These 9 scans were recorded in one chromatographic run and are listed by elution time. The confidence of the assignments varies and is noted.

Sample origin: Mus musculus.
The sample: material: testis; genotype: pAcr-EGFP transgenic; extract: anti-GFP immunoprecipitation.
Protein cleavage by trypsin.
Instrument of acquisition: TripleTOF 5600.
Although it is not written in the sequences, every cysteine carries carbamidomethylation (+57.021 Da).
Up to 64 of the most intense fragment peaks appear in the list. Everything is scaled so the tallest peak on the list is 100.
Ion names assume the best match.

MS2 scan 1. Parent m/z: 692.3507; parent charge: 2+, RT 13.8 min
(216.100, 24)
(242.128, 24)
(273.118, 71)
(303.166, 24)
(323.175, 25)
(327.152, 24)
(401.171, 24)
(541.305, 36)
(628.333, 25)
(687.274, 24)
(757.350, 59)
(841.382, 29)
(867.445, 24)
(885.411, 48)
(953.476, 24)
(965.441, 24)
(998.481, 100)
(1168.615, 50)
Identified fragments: y6 757.35; y7 885.41; y10 1168.62; b2 216.10; b3 273.12
Top candidate: SQGIIQESHTQR
Assignment confidence: 0.90
Modified residues: none; Calculated monoisotopic mass: 1382.6902 Da; Neutral mass: 1382.687 Da

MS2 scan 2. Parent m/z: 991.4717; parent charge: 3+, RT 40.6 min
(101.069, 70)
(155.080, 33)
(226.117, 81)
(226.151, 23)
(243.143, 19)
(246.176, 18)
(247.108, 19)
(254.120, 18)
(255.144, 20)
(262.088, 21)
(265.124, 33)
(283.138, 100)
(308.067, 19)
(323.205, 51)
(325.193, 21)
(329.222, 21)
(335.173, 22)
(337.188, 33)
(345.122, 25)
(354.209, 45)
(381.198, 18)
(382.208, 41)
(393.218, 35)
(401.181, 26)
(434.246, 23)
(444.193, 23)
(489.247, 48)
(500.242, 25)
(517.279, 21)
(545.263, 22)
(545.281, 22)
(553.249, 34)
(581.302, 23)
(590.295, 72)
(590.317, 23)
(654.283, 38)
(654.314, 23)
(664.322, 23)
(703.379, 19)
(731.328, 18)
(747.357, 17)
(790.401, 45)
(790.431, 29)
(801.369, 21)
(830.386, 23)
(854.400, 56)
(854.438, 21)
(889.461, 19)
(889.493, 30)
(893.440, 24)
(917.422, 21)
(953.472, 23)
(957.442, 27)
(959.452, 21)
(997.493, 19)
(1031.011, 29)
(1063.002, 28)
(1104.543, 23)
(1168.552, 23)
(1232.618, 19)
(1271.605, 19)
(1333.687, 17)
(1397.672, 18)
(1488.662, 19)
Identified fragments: y2 246.18; y3 393.22; y4 553.25; y5 654.28; y7 854.40; y8 953.47; y10 1168.55; y12 1397.67; y18++ 1063.00; b2 155.08; b3 283.14; b4 382.21; b5 545.26; y4-CH4SO 489.25; y5-CH4SO 590.30; y6-CH4SO 703.38; y7-CH4SO 790.40; y11-CH4SO 1232.62; y16-NH3++ 957.44; b3-H2O 265.12; b8-H2O 830.39; a3 255.14; a4 354.21; internal-PPK 323.21; internal-TMAP 401.18; imm(Q) 101.07
Top candidate: GPQVYTMAPPKEEM(+15.99)TQSQVSITCM(+15.99)VK
Assignment confidence: 0.85
Modified residues: oxidation on M14 and oxidation on M24; Calculated monoisotopic mass: 2971.3799 Da; Neutral mass: 2971.393 Da

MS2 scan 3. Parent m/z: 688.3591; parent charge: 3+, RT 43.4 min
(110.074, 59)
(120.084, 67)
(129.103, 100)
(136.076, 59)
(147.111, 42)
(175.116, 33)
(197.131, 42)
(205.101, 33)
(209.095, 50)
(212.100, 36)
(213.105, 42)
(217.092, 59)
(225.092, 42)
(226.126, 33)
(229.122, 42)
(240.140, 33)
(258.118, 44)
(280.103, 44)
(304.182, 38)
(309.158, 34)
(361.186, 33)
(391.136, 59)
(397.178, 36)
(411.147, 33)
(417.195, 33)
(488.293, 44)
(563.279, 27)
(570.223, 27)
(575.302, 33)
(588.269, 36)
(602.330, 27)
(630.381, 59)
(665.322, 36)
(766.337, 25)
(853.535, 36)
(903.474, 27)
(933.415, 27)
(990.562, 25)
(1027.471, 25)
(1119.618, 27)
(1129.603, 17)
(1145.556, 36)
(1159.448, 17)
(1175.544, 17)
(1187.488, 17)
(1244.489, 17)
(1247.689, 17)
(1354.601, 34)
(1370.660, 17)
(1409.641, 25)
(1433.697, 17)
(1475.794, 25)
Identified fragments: y1 147.11; y5 630.38; y8 990.56; y9 1119.62; y10 1247.69; y12 1475.79; b5 588.27; b12 1433.70; y1-H2O 129.10; imm(F) 120.08
Top candidate: NKESEVEKENFVIQELK
Assignment confidence: 0.90
Modified residues: none; Calculated monoisotopic mass: 2062.0582 Da; Neutral mass: 2062.055 Da

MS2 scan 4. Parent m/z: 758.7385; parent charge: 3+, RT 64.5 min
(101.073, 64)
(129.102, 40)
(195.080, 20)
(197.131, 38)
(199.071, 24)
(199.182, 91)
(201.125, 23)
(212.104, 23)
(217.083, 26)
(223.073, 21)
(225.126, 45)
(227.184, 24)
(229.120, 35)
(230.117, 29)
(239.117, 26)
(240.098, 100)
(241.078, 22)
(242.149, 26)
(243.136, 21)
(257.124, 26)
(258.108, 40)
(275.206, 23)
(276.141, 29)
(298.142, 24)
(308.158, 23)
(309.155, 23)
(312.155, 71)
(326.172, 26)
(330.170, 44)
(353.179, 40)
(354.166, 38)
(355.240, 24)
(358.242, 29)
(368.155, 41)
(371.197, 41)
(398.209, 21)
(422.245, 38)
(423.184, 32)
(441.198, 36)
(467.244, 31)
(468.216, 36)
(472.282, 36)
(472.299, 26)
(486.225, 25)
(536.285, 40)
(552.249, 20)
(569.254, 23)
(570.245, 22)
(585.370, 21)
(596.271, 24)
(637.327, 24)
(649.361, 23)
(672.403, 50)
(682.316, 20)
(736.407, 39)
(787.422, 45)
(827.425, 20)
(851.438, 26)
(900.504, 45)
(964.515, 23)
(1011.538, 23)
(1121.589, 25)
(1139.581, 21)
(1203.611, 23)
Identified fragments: y2 275.21; y3 422.25; y4 536.29; y5 649.36; y6 736.41; y7 851.44; y8 964.52; b3 355.24; y1-H2O 129.10; y5-CH4SO 585.37; y6-CH4SO 672.40; y10-NH3 1203.61; b4-NH3 467.24; a2 199.18
Top candidate: LLQELDTLQQQLDSLNM(+15.99)KK
Assignment confidence: 0.90
Modified residues: oxidation on M17; Calculated monoisotopic mass: 2273.1937 Da; Neutral mass: 2273.194 Da

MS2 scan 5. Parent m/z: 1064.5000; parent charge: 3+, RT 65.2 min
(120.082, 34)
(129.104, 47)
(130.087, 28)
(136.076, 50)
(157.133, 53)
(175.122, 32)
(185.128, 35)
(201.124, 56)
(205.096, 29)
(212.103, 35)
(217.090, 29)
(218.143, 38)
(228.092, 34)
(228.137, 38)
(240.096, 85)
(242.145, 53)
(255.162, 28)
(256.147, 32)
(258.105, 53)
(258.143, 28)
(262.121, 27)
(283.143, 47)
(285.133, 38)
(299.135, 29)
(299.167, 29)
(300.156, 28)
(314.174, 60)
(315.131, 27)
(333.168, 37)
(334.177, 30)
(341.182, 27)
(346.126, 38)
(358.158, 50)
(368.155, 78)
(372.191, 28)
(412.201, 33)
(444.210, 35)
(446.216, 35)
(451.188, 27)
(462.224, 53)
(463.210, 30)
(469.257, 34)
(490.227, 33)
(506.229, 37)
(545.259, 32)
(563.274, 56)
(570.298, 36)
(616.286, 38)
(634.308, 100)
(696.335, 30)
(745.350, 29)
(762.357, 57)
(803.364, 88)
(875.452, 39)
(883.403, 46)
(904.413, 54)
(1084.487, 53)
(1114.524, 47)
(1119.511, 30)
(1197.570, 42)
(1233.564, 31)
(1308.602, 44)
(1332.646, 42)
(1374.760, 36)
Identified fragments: y4 462.22; y5 563.27; y6 634.31; y7 762.36; y8 875.45; y10 1119.51; y20++ 1197.57; b2 185.13; b3 314.17; b5 570.30; y1-H2O 129.10; y1-NH3 130.09; y2-NH3 201.12; y4-H2O 444.21; y5-H2O 545.26; y6-H2O 616.29; y7-NH3 745.35; a2 157.13; internal-TED 346.13
Top candidate: ALEQQVEEM(+15.99)RTQLEELEDELQATEDAK
Assignment confidence: 0.90
Modified residues: oxidation on M9; Calculated monoisotopic mass: 3190.4823 Da; Neutral mass: 3190.478 Da

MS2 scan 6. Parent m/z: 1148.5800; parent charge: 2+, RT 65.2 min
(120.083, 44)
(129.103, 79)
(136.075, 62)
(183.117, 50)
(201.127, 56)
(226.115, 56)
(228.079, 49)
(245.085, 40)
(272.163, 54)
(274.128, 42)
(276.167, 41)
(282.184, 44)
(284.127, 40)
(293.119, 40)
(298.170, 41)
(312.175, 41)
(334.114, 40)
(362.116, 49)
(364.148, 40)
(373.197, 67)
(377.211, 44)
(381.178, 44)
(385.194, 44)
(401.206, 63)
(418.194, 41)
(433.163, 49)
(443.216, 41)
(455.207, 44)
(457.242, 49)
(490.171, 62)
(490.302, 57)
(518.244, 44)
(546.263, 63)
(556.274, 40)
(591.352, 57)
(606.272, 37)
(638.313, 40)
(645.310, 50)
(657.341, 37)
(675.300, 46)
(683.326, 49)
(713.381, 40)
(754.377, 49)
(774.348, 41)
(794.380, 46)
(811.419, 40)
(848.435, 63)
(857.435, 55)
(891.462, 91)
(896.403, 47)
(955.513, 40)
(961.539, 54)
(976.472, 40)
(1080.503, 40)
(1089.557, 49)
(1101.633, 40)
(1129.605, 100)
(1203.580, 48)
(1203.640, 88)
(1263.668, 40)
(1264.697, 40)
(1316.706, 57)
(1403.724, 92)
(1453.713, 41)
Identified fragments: y2 276.17; y3 377.21; y4 490.30; y5 591.35; y7 848.44; y8 961.54; y10 1203.64; y11 1316.71; y12 1403.72; b2 201.13; b3-H2O 282.18; internal-TVA 272.16; internal-TVAE 401.21; imm(Y) 136.08
Top candidate: VTVAEYETSLNQLQETLTTR
Assignment confidence: 0.99
Modified residues: none; Calculated monoisotopic mass: 2295.1594 Da; Neutral mass: 2295.145 Da

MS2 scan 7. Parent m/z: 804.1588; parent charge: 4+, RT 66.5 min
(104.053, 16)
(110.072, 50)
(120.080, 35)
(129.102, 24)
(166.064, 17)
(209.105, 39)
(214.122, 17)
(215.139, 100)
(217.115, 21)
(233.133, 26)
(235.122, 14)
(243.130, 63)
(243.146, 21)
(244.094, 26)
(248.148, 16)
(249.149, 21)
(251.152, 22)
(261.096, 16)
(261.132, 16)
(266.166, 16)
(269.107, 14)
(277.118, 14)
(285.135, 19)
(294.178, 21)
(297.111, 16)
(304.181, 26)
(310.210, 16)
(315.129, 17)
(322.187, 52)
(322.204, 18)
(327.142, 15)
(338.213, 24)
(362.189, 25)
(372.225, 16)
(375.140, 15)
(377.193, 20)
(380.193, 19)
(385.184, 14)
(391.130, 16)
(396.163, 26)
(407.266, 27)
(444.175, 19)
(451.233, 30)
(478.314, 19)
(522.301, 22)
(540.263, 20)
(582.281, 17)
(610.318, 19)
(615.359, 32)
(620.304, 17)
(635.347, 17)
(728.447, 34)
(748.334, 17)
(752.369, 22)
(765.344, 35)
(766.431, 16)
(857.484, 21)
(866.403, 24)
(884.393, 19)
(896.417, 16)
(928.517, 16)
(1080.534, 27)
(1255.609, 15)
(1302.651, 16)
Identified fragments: y2 294.18; y3 407.27; y5 615.36; y6 728.45; y7 857.48; y8 928.52; y13++ 752.37; b2 243.13; y1-H2O 129.10; b3-H2O 338.21; a2 215.14; internal-ENA 315.13; internal-IHA 322.19; internal-EIH 380.19; imm(M) 104.05; imm(H) 110.07; imm(F) 120.08
Top candidate: EIIQFHKDIDQMLVNAM(+15.99)ENAEIHAIFK
Assignment confidence: 0.50
Could also be: EIIQFHKDIDQM(+15.99)LVNAMENAEIHAIFK (0.40)
The doubt is over which residue is modified.
Neutral mass: 3212.606 Da

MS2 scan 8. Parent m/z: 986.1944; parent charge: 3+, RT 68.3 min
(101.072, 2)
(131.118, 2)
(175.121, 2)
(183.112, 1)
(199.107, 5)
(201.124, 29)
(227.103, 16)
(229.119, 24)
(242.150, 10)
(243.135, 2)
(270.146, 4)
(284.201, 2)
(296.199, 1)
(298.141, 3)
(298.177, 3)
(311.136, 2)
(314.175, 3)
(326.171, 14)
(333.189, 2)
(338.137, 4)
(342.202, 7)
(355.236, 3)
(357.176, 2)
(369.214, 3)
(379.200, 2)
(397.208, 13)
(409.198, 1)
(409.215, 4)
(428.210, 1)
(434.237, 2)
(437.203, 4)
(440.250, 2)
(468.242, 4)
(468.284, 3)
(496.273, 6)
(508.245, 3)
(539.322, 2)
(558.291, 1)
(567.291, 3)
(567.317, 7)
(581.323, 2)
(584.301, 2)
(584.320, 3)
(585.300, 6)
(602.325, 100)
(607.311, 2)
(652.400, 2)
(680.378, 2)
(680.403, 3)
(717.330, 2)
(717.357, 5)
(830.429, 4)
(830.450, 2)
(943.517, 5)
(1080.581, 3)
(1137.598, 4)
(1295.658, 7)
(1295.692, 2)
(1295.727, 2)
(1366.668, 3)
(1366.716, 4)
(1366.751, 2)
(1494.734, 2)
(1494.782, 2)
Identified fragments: y1 175.12; y3 333.19; y4 434.24; y6 602.33; y7 717.36; y8 830.43; y9 943.52; y10 1080.58; y11 1137.60; y13 1295.66; y14 1366.72; y15 1494.78; b2 229.12; b3 342.20; b5 567.32; y6-H2O 584.32; y6-NH3 585.30; a2 201.12; a5 539.32; internal-PE-CO 199.11; internal-PE 227.10; internal-LQ 242.15; internal-LE 243.14; internal-PAT 270.15; internal-PEV 326.17; internal-LLQ 355.24; internal-PATS 357.18; internal-PEVA 397.21; imm(Q) 101.07
Top candidate: DLLQPEVAVALLEAQAGTGHIIDPATSAR
Assignment confidence: 0.99
Modified residues: none; Calculated monoisotopic mass: 2955.5665 Da; Neutral mass: 2955.561 Da

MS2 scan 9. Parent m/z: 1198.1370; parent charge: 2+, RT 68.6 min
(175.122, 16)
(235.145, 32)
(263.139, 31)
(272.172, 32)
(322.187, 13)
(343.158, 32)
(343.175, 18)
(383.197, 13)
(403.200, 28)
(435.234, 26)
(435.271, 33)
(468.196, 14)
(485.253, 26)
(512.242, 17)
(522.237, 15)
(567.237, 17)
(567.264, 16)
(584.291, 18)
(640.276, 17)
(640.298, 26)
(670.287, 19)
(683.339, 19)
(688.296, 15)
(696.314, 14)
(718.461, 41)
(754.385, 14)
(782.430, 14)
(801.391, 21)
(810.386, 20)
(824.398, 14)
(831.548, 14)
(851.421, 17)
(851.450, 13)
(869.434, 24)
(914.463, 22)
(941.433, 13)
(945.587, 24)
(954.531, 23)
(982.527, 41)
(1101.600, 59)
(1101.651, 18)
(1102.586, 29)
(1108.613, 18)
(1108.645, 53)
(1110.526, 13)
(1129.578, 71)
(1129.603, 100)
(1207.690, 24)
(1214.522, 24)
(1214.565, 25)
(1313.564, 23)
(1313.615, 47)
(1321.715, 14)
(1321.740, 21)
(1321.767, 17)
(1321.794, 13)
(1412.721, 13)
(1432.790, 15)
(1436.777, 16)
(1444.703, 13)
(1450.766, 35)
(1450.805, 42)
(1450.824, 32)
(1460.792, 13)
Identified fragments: y2 322.19; y3 435.27; y6 718.46; y7 831.55; y8 945.59; y9 1108.65; y11 1321.77; y12 1450.81; b2 263.14; y12-H2O 1432.79; a2 235.15
Top candidate: VYVQQNNVENVYNLGLIIFR
Assignment confidence: 0.99
Modified residues: none; Calculated monoisotopic mass: 2394.2696 Da; Neutral mass: 2394.259 Da